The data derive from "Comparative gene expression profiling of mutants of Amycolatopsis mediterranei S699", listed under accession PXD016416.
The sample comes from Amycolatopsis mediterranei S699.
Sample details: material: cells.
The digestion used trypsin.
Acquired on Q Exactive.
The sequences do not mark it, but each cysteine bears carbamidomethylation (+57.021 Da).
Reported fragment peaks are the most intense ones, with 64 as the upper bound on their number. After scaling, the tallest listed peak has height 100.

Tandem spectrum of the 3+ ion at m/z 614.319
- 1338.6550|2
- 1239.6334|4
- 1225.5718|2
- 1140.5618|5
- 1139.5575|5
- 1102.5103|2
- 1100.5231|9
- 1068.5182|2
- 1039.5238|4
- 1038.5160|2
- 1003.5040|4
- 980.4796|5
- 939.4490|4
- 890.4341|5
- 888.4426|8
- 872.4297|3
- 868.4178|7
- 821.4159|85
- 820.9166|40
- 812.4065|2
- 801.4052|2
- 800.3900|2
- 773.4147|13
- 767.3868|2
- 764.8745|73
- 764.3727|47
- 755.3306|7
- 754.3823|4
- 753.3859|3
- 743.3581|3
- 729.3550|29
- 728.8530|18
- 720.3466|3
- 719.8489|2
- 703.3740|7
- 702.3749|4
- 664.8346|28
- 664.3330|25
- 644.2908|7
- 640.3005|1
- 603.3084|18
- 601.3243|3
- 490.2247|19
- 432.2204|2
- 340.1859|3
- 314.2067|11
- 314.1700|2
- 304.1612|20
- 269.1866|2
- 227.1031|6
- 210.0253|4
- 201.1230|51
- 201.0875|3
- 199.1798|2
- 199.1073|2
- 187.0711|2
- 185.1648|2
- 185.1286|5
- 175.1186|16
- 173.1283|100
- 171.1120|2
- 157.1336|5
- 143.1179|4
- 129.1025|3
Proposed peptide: SLLAEARPDDAVLGEER
Match probability: 99%
Modifications: none
Formula: C77H129N23O29
Calculated monoisotopic mass: 1839.9327 Da
Share of listed intensity explained: 75%
Bonds covered: 12 of 16
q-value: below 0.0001
Protein: Histidinol-phosphatase (RAM_04985, A0A9R0U6D2)
Residues: 57-73
Observed mass: 1839.935 Da
Annotation:
mz,ion
175.1186,y1
304.1612,y2
490.2247,y4
603.3084,y5
702.3749,y6
773.4147,y7
888.4426,y8
1100.5231,y10
664.3330,y12^2
728.8530,y13^2
764.3727,y14^2
820.9166,y15^2
201.1230,b2
314.2067,b3
1139.5575,b11
719.8489,y13-18^2
720.3466,y13-17^2
812.4065,y15-17^2
173.1283,a2
143.1179,internal-AV-28
157.1336,internal-LA-28
171.1120,internal-AV
185.1286,internal-LA
187.0711,internal-DA
201.0875,internal-AE
314.1700,internal-LAE
664.8346,y12^2 isotope
729.3550,y13^2 isotope
764.8745,y14^2 isotope
1140.5618,b11 isotope